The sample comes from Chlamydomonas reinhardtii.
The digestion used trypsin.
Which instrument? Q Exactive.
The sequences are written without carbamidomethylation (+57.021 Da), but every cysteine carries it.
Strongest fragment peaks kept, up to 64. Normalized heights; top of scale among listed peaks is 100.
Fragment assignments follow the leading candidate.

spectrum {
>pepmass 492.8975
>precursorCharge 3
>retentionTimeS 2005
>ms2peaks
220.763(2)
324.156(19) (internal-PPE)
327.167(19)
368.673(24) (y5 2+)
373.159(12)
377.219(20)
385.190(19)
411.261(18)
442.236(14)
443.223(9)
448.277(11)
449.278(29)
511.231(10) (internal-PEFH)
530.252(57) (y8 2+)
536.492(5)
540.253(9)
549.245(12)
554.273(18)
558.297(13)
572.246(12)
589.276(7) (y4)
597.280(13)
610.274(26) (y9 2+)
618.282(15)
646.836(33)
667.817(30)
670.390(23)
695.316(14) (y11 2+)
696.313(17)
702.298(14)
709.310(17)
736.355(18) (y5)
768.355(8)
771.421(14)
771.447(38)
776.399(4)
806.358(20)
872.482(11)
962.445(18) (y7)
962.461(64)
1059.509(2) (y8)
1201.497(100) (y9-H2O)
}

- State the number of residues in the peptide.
  The peptide has 12 residues.

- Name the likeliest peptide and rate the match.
  * SGLCPPEFHYNR | 99%

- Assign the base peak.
  m/z 1201.497, ion y9-H2O, the last 9 residues (CPPEFHYNR), charge 1+ after loss of water.

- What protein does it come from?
  Uncharacterized protein (CHLRE_17g725400v5, A8J6N0), residues 24 to 35.

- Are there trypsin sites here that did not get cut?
  There are none.